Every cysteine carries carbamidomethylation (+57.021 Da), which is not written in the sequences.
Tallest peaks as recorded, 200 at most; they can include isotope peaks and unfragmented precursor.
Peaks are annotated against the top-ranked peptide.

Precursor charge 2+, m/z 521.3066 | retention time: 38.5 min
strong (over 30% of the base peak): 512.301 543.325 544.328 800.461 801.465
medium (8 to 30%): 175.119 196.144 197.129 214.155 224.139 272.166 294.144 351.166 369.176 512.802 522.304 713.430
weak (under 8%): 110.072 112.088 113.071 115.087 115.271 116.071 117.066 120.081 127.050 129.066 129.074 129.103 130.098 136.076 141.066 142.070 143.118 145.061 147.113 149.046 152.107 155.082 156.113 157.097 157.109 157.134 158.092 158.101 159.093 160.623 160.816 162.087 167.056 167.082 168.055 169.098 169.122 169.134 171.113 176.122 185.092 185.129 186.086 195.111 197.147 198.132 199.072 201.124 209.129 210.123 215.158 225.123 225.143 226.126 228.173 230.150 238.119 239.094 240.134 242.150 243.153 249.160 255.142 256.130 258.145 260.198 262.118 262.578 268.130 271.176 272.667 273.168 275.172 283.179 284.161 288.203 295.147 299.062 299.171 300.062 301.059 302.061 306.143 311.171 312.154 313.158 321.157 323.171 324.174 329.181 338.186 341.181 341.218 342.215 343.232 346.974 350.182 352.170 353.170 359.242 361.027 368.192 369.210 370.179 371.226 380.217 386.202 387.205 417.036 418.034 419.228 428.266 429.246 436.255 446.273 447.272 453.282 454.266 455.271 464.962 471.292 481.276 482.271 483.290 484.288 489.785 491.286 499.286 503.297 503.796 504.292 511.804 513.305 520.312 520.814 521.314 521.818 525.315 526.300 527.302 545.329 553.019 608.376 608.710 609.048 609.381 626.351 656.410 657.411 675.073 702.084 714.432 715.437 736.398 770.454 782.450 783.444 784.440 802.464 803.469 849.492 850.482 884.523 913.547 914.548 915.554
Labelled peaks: [(175.119, "y1+ +R"), (288.203, "y2+ +L"), (359.242, "y3+ +A"), (446.273, "y4+ +S"), (543.325, "y5+ +P"), (272.166, "y5++"), (656.410, "y6+ +L"), (713.430, "y7+ +G"), (800.461, "y8+ +S"), (913.547, "y9+ +L"), (242.150, "b2+ +QL"), (329.181, "b3+ +S"), (386.202, "b4+ +G"), (499.286, "b5+ +L"), (157.109, "y1-H2O+"), (158.092, "y1-NH3+"), (271.176, "y2-NH3+"), (342.215, "y3-NH3+"), (428.266, "y4-H2O+"), (429.246, "y4-NH3+"), (525.315, "y5-H2O+"), (526.300, "y5-NH3+"), (782.450, "y8-H2O+"), (224.139, "b2-H2O+"), (225.123, "b2-NH3+"), (311.171, "b3-H2O+"), (312.154, "b3-NH3+"), (368.192, "b4-H2O+"), (369.176, "b4-NH3+"), (481.276, "b5-H2O+"), (736.398, "b8-H2O+"), (214.155, "a2+"), (471.292, "a5+"), (512.301, "p-H2O++"), (117.066, "internal-SG-CO"), (127.050, "internal-SG-H2O"), (143.118, "internal-GL-CO"), (145.061, "internal-SG"), (157.097, "internal-PS-CO"), (157.134, "internal-AL-CO"), (167.082, "internal-PS-H2O"), (171.113, "internal-GL"), (185.092, "internal-PS"), (185.129, "internal-AL"), (201.124, "internal-LS"), (238.119, "internal-PSA-H2O"), (240.134, "internal-LSG-H2O"), (256.130, "internal-PSA"), (258.145, "internal-LSG"), (369.210, "internal-LPSA"), (371.226, "internal-LSGL"), (112.088, "imm(R-NH3)"), (176.122, "y1+ 13C"), (215.158, "a2+ 13C"), (225.143, "b2-H2O+ 13C"), (226.126, "b2-NH3+ 13C"), (243.153, "b2+ 13C"), (272.667, "y5++ 13C"), (273.168, "y5++ 13C2"), (313.158, "b3-NH3+ 13C"), (370.179, "b4-NH3+ 13C"), (387.205, "b4+ 13C"), (447.272, "y4+ 13C"), (512.802, "p-H2O++ 13C"), (513.305, "p-H2O++ 13C2"), (527.302, "y5-NH3+ 13C"), (544.328, "y5+ 13C"), (545.329, "y5+ 13C2"), (657.411, "y6+ 13C"), (714.432, "y7+ 13C"), (715.437, "y7+ 13C2"), (801.465, "y8+ 13C"), (802.464, "y8+ 13C2"), (803.469, "y8+ 13C3"), (914.548, "y9+ 13C"), (915.554, "y9+ 13C2")]
Likeliest peptide: QLSGLPSALR
Estimated confidence: 99%
Elemental formula: C45H80N14O14
Error: +0.8 ppm
Intensity explained: 74%
Bond coverage: 9 of 9
Protein's organism: Homo sapiens
Order not fixed by the main ion series: none

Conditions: The biological source of the sample is Homo sapiens. Spectra were acquired by HCD fragmentation.